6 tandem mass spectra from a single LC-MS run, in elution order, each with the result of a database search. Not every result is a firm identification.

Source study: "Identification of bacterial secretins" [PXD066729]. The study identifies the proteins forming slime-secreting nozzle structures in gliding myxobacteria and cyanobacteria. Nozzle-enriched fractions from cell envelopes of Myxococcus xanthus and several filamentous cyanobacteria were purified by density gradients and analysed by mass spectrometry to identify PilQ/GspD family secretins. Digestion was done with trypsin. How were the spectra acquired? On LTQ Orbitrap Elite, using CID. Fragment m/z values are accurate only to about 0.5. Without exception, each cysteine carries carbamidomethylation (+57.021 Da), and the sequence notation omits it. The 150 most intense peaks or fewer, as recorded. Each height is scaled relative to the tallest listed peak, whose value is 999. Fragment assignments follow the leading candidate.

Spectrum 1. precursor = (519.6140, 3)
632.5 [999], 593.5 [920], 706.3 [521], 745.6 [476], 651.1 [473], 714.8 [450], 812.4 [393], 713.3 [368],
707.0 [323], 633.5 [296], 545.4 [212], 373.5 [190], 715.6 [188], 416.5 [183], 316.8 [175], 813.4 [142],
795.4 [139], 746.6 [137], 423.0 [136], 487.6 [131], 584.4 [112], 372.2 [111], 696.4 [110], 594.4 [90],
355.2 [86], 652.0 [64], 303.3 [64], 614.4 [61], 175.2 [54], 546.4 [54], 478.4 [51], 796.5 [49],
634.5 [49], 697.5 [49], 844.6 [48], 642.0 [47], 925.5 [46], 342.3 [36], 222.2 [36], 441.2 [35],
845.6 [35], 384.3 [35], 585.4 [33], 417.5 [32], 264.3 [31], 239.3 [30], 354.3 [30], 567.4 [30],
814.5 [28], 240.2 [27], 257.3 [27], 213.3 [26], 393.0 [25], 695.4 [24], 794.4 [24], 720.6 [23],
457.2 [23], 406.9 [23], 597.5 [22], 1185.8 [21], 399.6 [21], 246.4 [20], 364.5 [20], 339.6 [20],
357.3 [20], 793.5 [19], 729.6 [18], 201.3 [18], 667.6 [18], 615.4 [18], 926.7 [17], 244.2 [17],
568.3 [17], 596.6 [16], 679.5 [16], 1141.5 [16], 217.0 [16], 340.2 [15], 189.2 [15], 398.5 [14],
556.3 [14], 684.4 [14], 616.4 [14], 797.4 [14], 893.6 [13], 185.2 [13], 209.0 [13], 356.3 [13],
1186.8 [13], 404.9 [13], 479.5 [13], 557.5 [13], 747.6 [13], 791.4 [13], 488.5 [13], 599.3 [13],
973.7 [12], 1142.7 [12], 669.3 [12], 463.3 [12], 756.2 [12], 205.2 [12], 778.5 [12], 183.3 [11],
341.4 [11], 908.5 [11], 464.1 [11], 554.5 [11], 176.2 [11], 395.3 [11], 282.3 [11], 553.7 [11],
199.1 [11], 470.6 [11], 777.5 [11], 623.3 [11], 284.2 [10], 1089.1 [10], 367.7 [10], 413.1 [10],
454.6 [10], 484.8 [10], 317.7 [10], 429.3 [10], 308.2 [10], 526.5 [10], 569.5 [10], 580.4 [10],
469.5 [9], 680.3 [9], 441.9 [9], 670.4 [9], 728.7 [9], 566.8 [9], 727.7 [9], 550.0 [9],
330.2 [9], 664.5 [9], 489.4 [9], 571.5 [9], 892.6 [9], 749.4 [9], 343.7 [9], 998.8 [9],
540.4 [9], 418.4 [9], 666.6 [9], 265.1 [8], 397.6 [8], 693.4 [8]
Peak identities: 175.2 is y1, 303.3 is y2, 416.5 is y3, 545.4 is y4, 632.5 is y5, 316.8 is y5^2, 745.6 is y6, 373.5 is y6^2, 844.6 is y7, 423.0 is y7^2, 487.6 is y8^2, 1185.8 is y10, 593.5 is y10^2, 651.1 is y11^2, 714.8 is y12^2, 257.3 is b2, 372.2 is b3, 713.3 is b6, 357.3 is b6^2, 812.4 is b7, 406.9 is b7^2, 925.5 is b8, 614.4 is y5-18, 239.3 is b2-18, 354.3 is b3-18, 355.2 is b3-17, 567.4 is b5-17, 695.4 is b6-18, 696.4 is b6-17, 794.4 is b7-18, 795.4 is b7-17, 584.4 is b5 or y10-18^2, 356.3 is b3-17 M+1, 417.5 is y3 M+1, 546.4 is y4 M+1, 615.4 is y5-18 M+1, 633.5 is y5 M+1, 697.5 is b6-17 M+1, 746.6 is y6 M+1, 796.5 is b7-17 M+1, 813.4 is b7 M+1, 926.7 is b8 M+1, 1186.8 is y10 M+1
Suggested sequence: KQDPN[+0.9840]EVISEIKR [98%]
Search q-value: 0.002

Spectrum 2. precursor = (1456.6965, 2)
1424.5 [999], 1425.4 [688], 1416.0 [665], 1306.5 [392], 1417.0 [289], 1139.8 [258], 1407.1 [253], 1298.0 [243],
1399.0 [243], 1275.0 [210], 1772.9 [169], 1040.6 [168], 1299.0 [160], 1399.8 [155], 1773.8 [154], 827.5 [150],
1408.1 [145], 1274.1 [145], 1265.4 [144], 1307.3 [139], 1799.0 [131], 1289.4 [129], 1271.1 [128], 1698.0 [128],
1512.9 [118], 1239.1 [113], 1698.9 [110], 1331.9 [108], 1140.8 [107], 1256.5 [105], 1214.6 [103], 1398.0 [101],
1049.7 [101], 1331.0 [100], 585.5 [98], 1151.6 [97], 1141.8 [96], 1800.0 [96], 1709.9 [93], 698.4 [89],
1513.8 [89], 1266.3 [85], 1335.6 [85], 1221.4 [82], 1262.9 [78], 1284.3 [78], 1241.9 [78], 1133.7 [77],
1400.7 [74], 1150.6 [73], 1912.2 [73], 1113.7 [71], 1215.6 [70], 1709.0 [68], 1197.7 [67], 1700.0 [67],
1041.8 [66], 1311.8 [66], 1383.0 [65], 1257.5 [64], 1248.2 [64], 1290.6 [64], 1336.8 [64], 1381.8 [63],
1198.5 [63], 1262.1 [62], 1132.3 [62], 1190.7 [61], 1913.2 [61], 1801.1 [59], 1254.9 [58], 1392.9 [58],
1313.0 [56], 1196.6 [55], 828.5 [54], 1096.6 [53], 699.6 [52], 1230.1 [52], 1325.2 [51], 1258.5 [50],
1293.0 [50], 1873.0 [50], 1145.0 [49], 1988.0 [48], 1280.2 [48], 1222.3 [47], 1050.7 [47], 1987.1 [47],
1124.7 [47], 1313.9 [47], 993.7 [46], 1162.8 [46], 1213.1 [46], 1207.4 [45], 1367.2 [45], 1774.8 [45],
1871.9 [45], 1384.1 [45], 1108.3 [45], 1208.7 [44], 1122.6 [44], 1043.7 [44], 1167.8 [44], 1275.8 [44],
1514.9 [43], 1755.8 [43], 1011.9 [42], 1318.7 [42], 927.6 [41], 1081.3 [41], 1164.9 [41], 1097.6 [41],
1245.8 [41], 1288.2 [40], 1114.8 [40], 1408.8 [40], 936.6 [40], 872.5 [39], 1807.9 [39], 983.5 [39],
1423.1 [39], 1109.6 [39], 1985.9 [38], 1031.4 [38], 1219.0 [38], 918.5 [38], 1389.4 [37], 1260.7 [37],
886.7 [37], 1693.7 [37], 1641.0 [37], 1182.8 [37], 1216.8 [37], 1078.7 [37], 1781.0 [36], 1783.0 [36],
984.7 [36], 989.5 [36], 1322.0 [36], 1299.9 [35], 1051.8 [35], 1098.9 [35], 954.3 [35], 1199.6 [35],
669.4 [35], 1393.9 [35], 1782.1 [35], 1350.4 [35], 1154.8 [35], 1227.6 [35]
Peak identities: 585.5 is y6, 698.4 is y7, 827.5 is y8, 1040.6 is y10, 1139.8 is y11, 1254.9 is y12, 1311.8 is y13, 1399.0 is y14, 1512.9 is y15, 1698.0 is y17, 1799.0 is y18, 1912.2 is y19, 872.5 is b7, 1306.5 is b24^2, 1381.8 is y14-17, 1781.0 is y18-18, 983.5 is b8-18, 1096.6 is b9-18, 1197.7 is b10-18, 1755.8 is b16-18, 699.6 is y7 M+1, 828.5 is y8 M+1, 1140.8 is y11 M+1, 1313.0 is y13 M+1, 1399.8 is y14 M+1, 1513.8 is y15 M+1, 1698.9 is y17 M+1, 1800.0 is y18 M+1, 1913.2 is y19 M+1
Suggested sequence: NHKEEM[+15.9949]SQ[+0.9840]LTGQNSGDVNVEINVAPGK [50%]; else N[+0.9840]HKEEM[+15.9949]SQLTGQNSGDVNVEINVAPGK [20%]; else NHKEEM[+15.9949]SQLTGQ[+0.9840]NSGDVNVEINVAPGK [10%]; else NHKEEM[+15.9949]SQLTGQNSGDVNVEINVAPGK as its M+1 isotope [10%]

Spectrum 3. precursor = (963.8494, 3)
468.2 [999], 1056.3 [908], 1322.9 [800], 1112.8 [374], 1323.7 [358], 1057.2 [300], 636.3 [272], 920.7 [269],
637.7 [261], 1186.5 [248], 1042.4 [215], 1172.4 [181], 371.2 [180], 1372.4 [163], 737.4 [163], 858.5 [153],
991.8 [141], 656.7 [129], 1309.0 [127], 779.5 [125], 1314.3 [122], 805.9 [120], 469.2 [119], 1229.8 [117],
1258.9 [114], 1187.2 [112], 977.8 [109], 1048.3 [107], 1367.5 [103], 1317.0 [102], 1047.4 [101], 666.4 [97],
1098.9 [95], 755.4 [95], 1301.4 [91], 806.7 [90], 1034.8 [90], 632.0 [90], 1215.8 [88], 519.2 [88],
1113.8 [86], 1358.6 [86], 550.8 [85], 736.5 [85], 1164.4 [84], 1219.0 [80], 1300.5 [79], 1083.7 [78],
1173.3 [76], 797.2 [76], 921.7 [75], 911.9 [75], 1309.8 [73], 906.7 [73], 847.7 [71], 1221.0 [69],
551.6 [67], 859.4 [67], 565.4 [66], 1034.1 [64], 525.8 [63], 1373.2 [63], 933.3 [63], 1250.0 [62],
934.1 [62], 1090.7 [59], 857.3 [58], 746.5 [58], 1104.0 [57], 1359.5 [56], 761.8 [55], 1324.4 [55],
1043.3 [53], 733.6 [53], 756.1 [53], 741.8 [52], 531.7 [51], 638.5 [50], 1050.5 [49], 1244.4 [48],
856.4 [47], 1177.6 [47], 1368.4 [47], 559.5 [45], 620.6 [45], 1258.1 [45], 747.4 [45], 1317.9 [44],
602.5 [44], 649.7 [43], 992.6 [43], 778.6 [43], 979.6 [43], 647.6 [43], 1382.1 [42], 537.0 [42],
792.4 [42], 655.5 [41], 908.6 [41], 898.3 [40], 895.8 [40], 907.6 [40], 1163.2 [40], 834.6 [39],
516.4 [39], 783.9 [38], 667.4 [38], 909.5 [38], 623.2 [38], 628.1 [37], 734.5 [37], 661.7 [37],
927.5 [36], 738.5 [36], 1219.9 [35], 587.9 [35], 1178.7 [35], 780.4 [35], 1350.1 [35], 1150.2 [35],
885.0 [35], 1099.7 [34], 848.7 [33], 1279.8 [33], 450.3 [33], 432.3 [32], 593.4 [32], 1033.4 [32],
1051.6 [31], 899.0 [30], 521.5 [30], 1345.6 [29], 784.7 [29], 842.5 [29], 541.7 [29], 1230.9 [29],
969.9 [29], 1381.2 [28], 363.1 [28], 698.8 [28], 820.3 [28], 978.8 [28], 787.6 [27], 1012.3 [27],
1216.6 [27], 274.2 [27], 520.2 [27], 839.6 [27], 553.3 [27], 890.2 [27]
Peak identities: 432.3 is y4, 519.2 is y5, 666.4 is y6, 779.5 is y7, 908.6 is y8, 979.6 is y9, 1050.5 is y10, 1279.8 is y12, 1317.0 is y27^2, 1367.5 is y28^2, 778.6 is b7, 550.8 is b11^2, 656.7 is b14^2, 755.4 is b16^2, 805.9 is b17^2, 920.7 is b19^2, 991.8 is b21^2, 1112.8 is b23^2, 1186.5 is b24^2, 1229.8 is b25^2, 1322.9 is b27^2, 1372.4 is b28^2, 858.5 is b8-17, 1056.3 is b22^2 or y22^2, 520.2 is y5 M+1, 667.4 is y6 M+1, 780.4 is y7 M+1, 859.4 is b8-17 M+1, 1051.6 is y10 M+1
Suggested sequence: RTPVPARPPGAPGGPTTTQAAELFSGEVK [99%]
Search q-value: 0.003

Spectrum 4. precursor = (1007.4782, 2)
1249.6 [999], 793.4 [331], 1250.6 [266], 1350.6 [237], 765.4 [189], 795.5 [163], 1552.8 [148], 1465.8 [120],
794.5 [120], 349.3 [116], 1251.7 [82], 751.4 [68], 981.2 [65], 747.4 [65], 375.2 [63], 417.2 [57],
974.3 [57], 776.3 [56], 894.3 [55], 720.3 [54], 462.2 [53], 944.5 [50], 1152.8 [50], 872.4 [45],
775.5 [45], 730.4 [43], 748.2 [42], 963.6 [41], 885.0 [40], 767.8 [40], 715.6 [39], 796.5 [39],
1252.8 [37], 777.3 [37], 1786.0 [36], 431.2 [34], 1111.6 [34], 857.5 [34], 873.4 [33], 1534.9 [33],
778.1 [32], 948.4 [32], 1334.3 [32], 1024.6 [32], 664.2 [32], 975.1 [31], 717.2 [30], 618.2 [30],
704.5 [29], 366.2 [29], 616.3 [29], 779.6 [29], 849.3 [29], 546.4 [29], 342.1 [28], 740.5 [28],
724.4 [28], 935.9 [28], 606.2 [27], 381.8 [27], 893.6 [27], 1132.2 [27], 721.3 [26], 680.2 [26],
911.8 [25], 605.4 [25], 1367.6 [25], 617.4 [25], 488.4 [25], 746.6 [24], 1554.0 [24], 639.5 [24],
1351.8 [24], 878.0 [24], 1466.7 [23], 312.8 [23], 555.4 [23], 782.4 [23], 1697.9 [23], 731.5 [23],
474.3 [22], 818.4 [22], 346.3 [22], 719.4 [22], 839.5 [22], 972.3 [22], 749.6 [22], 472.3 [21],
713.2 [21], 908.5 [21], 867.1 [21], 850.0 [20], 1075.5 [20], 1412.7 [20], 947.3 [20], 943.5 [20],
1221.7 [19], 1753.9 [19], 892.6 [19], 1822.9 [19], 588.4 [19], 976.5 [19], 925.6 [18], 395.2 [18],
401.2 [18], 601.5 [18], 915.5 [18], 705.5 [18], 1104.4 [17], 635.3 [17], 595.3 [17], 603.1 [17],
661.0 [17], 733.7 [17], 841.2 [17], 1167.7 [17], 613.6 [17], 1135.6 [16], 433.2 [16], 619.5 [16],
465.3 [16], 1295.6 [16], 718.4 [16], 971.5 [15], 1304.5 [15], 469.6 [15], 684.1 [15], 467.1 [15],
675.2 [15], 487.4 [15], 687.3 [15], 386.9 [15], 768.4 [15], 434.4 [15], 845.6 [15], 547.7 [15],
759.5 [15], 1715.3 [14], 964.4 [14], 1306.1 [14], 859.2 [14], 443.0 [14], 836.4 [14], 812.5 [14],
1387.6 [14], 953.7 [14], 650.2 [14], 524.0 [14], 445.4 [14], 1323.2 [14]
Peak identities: 375.2 is y3, 605.4 is y5, 793.4 is y7, 908.5 is y8, 1249.6 is y11, 1350.6 is y12, 1465.8 is y13, 1552.8 is y14, 462.2 is b4, 664.2 is b6, 765.4 is b7, 775.5 is y7-18, 747.4 is b7-18, 794.5 is y7 M+1, 1250.6 is y11 M+1, 1466.7 is y13 M+1, 1554.0 is y14 M+1
Suggested sequence: INAYSN[+0.9840]TPFPDTSTELSR [90%]
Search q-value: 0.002

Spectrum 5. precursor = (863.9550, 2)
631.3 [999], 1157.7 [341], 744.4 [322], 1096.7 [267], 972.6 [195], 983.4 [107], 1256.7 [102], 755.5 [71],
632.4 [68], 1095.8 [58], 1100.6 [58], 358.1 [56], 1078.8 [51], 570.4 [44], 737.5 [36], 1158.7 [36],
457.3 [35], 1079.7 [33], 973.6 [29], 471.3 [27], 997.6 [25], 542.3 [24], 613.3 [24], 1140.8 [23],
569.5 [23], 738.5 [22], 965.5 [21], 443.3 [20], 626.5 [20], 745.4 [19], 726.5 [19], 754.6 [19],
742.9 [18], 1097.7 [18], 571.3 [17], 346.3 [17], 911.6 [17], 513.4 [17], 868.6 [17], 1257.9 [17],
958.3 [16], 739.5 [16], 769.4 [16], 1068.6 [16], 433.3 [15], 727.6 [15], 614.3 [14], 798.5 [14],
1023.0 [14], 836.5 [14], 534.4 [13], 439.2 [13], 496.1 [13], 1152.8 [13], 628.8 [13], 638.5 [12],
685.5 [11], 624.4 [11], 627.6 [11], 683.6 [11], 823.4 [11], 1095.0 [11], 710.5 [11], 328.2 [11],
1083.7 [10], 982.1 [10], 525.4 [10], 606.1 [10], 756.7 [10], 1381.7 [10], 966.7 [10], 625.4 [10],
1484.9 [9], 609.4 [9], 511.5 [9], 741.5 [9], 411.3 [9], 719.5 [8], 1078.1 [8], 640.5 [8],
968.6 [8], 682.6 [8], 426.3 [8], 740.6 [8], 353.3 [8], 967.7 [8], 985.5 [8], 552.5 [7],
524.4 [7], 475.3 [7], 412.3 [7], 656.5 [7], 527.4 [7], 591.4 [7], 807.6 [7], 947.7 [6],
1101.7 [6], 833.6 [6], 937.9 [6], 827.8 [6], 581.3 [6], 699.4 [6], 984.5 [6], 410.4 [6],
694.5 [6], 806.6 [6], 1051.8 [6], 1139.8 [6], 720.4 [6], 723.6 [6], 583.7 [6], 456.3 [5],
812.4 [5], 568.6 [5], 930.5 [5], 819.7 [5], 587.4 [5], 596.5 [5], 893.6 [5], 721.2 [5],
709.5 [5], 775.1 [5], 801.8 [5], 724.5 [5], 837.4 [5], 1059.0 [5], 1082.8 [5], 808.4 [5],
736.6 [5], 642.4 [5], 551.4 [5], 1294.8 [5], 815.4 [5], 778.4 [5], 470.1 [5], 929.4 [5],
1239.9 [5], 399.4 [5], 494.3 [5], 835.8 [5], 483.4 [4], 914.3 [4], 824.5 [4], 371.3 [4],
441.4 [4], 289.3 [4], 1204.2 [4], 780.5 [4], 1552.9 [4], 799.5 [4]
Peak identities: 631.3 is y7, 744.4 is y8, 972.6 is y10, 1100.6 is y11, 1157.7 is y12, 1256.7 is y13, 358.1 is b3, 471.3 is b4, 570.4 is b5, 755.5 is b7, 983.4 is b9, 1096.7 is b10, 613.3 is y7-18, 737.5 is b7-18, 965.5 is b9-18, 1078.8 is b10-18, 443.3 is a4, 571.3 is b5 M+1, 632.4 is y7 M+1, 745.4 is y8 M+1, 966.7 is b9-18 M+1, 973.6 is y10 M+1, 984.5 is b9 M+1, 1097.7 is b10 M+1, 1101.7 is y11 M+1, 1158.7 is y12 M+1, 1257.9 is y13 M+1
Suggested sequence: IQ[+0.9840]DIVGQIDIPTSGGGR [98%]
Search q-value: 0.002

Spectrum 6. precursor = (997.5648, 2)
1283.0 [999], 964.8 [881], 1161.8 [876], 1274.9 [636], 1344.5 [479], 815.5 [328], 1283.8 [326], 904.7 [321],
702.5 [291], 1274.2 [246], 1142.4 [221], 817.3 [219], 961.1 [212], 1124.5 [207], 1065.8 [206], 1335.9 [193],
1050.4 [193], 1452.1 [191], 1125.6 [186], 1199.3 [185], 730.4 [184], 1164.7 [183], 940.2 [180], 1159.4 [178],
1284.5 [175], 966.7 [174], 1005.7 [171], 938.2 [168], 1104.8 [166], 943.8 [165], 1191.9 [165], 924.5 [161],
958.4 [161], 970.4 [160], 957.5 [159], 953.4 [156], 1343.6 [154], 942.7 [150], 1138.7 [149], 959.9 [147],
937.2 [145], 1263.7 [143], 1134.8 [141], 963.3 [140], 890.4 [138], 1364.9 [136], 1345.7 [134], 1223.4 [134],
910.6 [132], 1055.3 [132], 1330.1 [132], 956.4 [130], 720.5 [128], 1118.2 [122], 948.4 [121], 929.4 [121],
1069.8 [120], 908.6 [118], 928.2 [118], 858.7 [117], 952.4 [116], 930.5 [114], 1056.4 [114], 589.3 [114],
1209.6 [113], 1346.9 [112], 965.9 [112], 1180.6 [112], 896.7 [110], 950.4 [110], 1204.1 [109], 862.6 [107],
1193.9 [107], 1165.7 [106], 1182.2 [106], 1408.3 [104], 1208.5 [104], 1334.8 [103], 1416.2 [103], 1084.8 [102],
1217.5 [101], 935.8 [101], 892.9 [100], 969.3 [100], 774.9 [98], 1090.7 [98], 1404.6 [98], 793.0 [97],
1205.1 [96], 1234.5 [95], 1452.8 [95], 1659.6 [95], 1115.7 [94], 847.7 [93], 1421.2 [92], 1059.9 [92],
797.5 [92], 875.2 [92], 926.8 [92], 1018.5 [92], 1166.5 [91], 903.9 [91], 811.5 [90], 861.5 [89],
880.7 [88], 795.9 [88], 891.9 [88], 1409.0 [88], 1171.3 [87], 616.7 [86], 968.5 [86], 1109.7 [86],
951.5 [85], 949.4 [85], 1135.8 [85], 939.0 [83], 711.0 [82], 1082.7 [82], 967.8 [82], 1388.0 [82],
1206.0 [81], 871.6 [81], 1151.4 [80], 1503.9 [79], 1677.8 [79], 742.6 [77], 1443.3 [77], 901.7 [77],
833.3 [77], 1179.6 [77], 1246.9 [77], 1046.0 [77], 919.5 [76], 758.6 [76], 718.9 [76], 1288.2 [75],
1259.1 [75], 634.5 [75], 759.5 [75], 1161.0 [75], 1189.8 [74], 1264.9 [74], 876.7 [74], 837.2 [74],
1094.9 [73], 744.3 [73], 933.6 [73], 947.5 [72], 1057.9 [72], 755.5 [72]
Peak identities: 730.4 is y8, 904.7 is y10, 1005.7 is y11, 1104.8 is y12, 1161.8 is y13, 1274.9 is y14, 1388.0 is y15, 720.5 is b7, 890.4 is b9, 1090.7 is b11, 589.3 is b6-18, 702.5 is b7-18, 815.5 is b8-18, 1246.9 is b13-18, 1503.9 is b16-18, 862.6 is a9
Suggested sequence: YALTGTIIGVTSSSAVGVAVK [90%]
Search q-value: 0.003